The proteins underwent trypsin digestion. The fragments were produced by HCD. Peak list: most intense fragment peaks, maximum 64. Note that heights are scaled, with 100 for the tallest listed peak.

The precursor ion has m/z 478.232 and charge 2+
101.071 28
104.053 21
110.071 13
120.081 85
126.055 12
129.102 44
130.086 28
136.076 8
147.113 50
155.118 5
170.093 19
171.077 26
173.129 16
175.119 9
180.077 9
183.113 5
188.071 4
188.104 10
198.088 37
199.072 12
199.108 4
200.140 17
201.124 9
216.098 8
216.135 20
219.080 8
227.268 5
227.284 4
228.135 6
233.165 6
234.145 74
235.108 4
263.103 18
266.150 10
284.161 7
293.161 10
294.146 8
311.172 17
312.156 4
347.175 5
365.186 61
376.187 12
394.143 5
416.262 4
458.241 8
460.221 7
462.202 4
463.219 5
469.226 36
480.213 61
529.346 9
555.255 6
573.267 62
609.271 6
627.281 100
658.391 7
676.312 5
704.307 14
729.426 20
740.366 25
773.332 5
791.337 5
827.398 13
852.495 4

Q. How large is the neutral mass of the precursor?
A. 954.449 Da [(m/z − 1.00728) × 2].

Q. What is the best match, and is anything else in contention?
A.
1) QSIFDMSK	high

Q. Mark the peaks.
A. 101.071 = a1, 104.053 = imm M, 120.081 = imm F, 129.102 = y1-H2O, 130.086 = y1-NH3, 147.113 = y1, 173.129 = int(SI-CO), 183.113 = int(SI-H2O), 188.104 = a2, 198.088 = b2-H2O, 199.072 = b2-NH3, 201.124 = int(SI), 216.098 = b2, 216.135 = y2-H2O, 219.080 = int(MS), 234.145 = y2, 235.108 = int(FD-CO), 263.103 = int(FD), 311.172 = b3-H2O, 312.156 = b3-NH3, 347.175 = y3-H2O, 365.186 = y3, 376.187 = int(IFD), 394.143 = int(FDM), 458.241 = b4-H2O, 462.202 = y4-H2O, 463.219 = int(SIFD), 469.226 = p-H2O^2, 480.213 = y4, 573.267 = b5-H2O, 609.271 = y5-H2O, 627.281 = y5, 704.307 = b6-H2O, 740.366 = y6, 791.337 = b7-H2O, 827.398 = y7